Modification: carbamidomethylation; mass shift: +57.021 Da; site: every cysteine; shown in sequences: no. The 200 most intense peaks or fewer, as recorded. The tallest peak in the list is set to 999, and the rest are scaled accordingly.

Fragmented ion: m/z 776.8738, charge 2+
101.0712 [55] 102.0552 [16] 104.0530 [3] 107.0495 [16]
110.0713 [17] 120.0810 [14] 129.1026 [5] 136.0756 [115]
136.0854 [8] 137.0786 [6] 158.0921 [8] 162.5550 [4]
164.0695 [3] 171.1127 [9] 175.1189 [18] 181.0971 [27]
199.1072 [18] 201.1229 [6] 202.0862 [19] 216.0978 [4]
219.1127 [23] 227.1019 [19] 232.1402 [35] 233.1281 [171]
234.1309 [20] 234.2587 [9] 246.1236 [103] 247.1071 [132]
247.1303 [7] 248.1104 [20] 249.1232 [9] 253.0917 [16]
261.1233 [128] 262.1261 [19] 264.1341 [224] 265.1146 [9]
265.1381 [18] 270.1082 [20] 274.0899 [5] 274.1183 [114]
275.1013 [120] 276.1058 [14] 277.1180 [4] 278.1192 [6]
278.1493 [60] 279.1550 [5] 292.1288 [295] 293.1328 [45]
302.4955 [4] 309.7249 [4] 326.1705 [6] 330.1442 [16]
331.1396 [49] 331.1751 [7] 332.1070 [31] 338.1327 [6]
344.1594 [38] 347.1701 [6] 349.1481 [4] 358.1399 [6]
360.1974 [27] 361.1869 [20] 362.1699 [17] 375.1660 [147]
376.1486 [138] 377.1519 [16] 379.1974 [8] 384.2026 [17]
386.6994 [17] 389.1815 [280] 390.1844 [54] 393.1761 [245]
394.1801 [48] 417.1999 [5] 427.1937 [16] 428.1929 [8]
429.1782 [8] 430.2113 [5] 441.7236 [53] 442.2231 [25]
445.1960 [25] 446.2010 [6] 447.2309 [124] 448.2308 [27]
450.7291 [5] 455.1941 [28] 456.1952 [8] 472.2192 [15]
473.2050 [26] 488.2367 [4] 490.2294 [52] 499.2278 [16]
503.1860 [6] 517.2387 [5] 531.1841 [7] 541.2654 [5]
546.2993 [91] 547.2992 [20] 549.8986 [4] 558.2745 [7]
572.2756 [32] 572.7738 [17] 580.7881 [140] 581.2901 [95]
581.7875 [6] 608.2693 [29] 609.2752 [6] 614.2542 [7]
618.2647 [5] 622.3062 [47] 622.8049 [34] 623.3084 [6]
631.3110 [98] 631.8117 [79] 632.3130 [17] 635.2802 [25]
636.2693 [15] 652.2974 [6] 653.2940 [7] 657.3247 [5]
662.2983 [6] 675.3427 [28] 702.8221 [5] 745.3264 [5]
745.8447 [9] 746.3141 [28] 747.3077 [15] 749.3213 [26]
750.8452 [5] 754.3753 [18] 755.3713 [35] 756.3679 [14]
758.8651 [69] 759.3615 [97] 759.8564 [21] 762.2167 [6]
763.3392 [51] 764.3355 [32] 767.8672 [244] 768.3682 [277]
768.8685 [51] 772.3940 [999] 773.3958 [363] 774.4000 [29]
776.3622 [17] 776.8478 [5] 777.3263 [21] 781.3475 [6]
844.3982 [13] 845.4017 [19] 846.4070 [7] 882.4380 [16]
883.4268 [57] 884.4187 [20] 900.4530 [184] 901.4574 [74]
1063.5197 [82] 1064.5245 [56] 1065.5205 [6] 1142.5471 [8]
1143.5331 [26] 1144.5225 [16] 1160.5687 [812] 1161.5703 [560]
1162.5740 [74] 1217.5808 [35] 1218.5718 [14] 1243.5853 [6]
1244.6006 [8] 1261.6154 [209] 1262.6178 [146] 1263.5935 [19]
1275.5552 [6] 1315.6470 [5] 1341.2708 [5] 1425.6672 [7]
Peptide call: QYTPYQPEVSQGR
Reliability: 0.99
Elemental formula: C68H101N19O23
Calculated mass: 1551.7318 Da
Matched intensity: 85%
Backbone bonds with an ion: 11 of 12
Protein match: Glycine dehydrogenase (decarboxylating), mitochondrial (GLDC, P23378)
Residues the ladder does not order: Q1-Y2
Explained peaks:
- 175.1189: y1
- 232.1402: y2
- 360.1974: y3
- 447.2309: y4
- 546.2993: y5
- 675.3427: y6
- 772.3940: y7
- 386.6994: y7++
- 900.4530: y8
- 450.7291: y8++
- 1063.5197: y9
- 1160.5687: y10
- 580.7881: y10++
- 1261.6154: y11
- 631.3110: y11++
- 292.1288: b2
- 393.1761: b3
- 490.2294: b4
- 653.2940: b5
- 781.3475: b6
- 158.0921: y1-NH3
- 657.3247: y6-H2O
- 755.3713: y7-NH3
- 882.4380: y8-H2O
- 883.4268: y8-NH3
- 441.7236: y8-H2O++
- 1143.5331: y10-NH3
- 572.2756: y10-NH3++
- 1244.6006: y11-NH3
- 622.3062: y11-H2O++
- 274.1183: b2-H2O
- 275.1013: b2-NH3
- 375.1660: b3-H2O
- 376.1486: b3-NH3
- 472.2192: b4-H2O
- 473.2050: b4-NH3
- 635.2802: b5-H2O
- 636.2693: b5-NH3
- 763.3392: b6-H2O
- 101.0712: a1
- 264.1341: a2
- 767.8672: p-H2O++
- 171.1127: internal TP-CO
- 181.0971: internal TP-H2O
- 199.1072: internal TP
- 216.0978: internal SQ
- 227.1019: internal PE
- 233.1281: internal PY-CO
- 261.1233: internal PY
- 326.1705: internal PEV
- 344.1594: internal YTP-H2O
- 362.1699: internal YTP
- 389.1815: internal PYQ
- 541.2654: internal PEVSQ
- 102.0552: Imm-E
- 136.0756: Imm-Y
- 137.0786: Imm-Y 13C
- 234.1309: internal PY-CO 13C
- 262.1261: internal PY 13C
- 265.1381: a2 13C
- 276.1058: b2-NH3 13C
- 293.1328: b2 13C
- 377.1519: b3-NH3 13C
- 390.1844: internal PYQ 13C
- 394.1801: b3 13C
- 442.2231: y8-H2O++ 13C
- 448.2308: y4 13C
- 547.2992: y5 13C
- 572.7738: y10-NH3++ 13C
- 581.2901: y10++ 13C
- 581.7875: y10++ 13C2
- 622.8049: y11-H2O++ 13C
- 623.3084: y11-H2O++ 13C2
- 631.8117: y11++ 13C
- 632.3130: y11++ 13C2
- 756.3679: y7-NH3 13C
- 764.3355: b6-H2O 13C
- 768.3682: p-H2O++ 13C
- 768.8685: p-H2O++ 13C2
- 773.3958: y7 13C
- 774.4000: y7 13C2
- 901.4574: y8 13C
- 1064.5245: y9 13C
- 1065.5205: y9 13C2
- 1161.5703: y10 13C
- 1162.5740: y10 13C2
- 1262.6178: y11 13C

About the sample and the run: The sample under study is from Homo sapiens. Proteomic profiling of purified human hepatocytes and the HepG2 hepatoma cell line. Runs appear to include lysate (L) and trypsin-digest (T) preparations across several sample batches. Sample conditions: method: Q Exactive, LC-MS/MS. The data were collected using HCD fragmentation.